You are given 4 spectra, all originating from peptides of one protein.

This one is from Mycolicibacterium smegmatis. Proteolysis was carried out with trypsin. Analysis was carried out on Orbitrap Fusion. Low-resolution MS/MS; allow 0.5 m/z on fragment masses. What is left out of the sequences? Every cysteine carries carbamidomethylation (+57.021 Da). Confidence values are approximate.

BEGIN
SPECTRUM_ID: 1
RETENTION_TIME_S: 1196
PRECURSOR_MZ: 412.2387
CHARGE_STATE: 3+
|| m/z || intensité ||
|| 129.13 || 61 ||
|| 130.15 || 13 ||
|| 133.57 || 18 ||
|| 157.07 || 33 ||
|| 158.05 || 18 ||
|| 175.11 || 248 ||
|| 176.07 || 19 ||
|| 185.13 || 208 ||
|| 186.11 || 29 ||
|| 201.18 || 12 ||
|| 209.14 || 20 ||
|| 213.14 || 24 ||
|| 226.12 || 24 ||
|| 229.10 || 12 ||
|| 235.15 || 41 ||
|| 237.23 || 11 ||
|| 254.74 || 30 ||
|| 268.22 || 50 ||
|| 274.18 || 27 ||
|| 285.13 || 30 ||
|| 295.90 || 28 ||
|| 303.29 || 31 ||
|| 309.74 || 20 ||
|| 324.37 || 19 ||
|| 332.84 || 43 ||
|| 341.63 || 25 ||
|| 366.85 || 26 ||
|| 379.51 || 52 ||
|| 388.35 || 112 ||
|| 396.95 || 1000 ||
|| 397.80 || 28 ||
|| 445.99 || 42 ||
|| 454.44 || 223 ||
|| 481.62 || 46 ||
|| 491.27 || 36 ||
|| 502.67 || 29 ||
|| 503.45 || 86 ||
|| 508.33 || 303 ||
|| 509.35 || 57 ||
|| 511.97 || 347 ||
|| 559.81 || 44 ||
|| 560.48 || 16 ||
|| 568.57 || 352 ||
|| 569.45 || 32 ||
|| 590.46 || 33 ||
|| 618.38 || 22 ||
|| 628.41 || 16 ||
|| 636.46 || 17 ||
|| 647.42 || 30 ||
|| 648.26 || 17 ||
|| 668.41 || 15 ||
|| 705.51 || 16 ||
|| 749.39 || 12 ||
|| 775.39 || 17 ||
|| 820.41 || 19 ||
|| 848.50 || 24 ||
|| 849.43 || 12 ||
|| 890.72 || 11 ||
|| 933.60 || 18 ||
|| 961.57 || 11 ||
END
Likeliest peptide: VLDDKRPHVR
P(correct): 99%
Assignments: y1 (175.11), y2 (274.18), y4 (508.33), y4^2 (254.74), y5^2 (332.84), y6^2 (396.95), y7^2 (454.44), y8^2 (511.97), y9^2 (568.57), b2 (213.14), y1-H2O (157.07), y4-NH3 (491.27), y5-NH3 (647.42), y6-NH3^2 (388.35), a2 (185.13), y4 M+1 (509.35)

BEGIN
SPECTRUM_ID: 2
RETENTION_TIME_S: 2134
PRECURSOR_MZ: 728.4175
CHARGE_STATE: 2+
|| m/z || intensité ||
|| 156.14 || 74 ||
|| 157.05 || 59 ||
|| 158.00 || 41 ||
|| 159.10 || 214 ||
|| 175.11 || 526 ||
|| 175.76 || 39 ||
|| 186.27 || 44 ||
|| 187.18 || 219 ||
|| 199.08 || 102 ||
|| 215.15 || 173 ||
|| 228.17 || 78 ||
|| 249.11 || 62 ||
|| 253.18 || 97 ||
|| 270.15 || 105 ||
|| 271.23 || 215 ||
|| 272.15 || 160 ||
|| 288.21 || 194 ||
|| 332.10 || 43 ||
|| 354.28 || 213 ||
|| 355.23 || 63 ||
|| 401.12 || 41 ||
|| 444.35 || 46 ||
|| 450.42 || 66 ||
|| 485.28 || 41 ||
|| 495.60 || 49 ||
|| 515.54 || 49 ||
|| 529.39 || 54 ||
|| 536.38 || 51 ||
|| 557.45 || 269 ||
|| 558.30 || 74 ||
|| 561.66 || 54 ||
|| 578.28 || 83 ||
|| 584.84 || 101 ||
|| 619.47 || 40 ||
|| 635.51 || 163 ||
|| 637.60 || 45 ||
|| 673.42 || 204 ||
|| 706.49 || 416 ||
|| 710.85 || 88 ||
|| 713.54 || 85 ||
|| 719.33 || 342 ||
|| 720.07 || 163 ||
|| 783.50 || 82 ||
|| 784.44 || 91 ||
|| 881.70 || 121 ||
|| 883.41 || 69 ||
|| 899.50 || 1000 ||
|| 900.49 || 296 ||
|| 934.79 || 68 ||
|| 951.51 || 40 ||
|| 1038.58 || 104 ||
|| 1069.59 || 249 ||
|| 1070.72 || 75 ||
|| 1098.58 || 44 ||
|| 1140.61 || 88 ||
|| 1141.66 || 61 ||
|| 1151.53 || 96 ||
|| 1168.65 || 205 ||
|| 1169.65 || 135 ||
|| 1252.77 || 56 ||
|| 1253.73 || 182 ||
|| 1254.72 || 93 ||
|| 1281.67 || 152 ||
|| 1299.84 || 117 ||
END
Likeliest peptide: SVTLRPEGTAGVIR
P(correct): 99%
Assignments: y1 (175.11), y4 (444.35), y5 (515.54), y7 (673.42), y9 (899.50), y9^2 (450.42), y12^2 (635.51), b2 (187.18), b4 (401.12), b5 (557.45), b7 (783.50), b11 (1069.59), b13 (1281.67), y2-NH3 (271.23), y8-H2O (784.44), y10-NH3 (1038.58), y12-NH3 (1252.77), b3-H2O (270.15), a2 (159.10), a5 (529.39), a12 (1140.61), a13 (1253.73), b3 or y2 (288.21), y11^2 or b12^2 (584.84), y11 or b12 (1168.65), precursor-H2O^2 (719.33), b5 M+1 (558.30), y9 M+1 (900.49), b11 M+1 (1070.72)

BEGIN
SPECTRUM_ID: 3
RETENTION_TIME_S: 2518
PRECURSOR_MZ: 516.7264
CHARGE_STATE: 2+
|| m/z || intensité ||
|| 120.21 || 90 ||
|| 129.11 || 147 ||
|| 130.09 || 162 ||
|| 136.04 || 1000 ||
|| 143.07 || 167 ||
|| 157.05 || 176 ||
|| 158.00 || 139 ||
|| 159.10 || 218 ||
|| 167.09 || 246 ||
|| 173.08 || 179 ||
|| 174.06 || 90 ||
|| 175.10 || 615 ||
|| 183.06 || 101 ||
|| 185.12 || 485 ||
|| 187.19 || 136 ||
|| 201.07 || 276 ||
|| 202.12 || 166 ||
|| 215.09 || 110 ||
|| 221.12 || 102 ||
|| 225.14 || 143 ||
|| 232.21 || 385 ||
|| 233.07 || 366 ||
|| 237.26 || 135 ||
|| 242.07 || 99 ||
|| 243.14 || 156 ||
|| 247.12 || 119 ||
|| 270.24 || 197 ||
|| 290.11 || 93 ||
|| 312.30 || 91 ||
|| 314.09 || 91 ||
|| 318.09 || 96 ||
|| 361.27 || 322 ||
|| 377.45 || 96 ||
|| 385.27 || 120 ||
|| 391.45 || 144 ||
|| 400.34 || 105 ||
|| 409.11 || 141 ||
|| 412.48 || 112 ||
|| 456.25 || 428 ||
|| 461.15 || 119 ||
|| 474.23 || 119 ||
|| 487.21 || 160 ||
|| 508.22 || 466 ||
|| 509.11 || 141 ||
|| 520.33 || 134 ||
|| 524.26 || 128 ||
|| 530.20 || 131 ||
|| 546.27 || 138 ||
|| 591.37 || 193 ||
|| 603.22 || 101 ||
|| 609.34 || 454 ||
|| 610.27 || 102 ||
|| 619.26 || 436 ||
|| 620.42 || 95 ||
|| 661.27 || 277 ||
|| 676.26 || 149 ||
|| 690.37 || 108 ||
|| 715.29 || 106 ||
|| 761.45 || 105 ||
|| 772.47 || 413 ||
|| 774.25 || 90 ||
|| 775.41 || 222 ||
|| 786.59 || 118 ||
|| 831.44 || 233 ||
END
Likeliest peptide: EMYTFADR
P(correct): 99%
Assignments: y1 (175.10), y2 (290.11), y3 (361.27), y5 (609.34), y6 (772.47), y1-H2O (157.05), b2-H2O (243.14), immonium F (120.21), immonium Y (136.04), y5 M+1 (610.27)

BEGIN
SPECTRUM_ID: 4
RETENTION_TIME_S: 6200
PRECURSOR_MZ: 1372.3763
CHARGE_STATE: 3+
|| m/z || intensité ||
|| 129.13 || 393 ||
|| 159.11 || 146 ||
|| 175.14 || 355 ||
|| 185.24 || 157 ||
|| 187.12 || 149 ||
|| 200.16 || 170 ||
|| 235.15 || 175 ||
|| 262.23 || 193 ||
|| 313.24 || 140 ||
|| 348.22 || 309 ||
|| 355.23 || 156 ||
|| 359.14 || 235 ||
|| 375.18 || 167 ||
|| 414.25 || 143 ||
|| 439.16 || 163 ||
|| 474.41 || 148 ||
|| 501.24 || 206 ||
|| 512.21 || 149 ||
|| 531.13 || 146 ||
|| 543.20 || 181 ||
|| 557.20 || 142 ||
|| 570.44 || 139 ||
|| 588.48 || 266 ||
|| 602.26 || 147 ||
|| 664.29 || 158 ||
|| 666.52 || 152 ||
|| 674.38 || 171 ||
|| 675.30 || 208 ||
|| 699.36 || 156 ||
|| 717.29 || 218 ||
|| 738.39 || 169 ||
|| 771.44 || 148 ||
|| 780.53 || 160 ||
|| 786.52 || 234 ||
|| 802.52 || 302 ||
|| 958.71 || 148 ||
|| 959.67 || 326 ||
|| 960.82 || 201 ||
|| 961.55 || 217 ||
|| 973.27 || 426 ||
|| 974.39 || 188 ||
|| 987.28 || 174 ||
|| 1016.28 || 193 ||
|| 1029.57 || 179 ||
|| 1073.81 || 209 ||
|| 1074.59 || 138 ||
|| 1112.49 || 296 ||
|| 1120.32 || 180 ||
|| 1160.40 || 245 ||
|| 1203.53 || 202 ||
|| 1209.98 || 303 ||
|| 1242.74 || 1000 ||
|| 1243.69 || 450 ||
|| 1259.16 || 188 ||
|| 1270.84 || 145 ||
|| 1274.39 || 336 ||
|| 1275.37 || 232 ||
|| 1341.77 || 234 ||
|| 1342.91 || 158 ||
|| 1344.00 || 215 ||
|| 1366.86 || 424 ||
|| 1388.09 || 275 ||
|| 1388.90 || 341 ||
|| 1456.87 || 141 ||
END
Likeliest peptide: YALVAGDRDIEAGTVGLKDLSTGDQIDVPADSVVAEVLSR
P(correct): 99%
Assignments: y1 (175.14), y2 (262.23), y3 (375.18), y4 (474.41), y6 (674.38), y9 (959.67), y12 (1242.74), y13 (1341.77), b2 (235.15), b3 (348.22), b9 (961.55), b11 (1203.53), b11^2 (602.26), b13^2 (666.52), b19^2 (973.27), b24^2 (1209.98), b27^2 (1388.09), b28^3 (958.71), y20^2 or b20^2 (1029.57), y10 or b10 (1074.59), y14 or y29^2 (1456.87), y9 M+1 (960.82), y12 M+1 (1243.69), y13 M+1 (1342.91)

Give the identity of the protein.
Histidine--tRNA ligase (hisS, A0QWK7).

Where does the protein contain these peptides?
EMYTFADR (71-78), SVTLRPEGTAGVIR (82-95), VLDDKRPHVR (210-219), YALVAGDRDIEAGTVGLKDLSTGDQIDVPADSVVAEVLSR (384-423).

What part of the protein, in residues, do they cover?
They cover 72 of 426 residues (17%).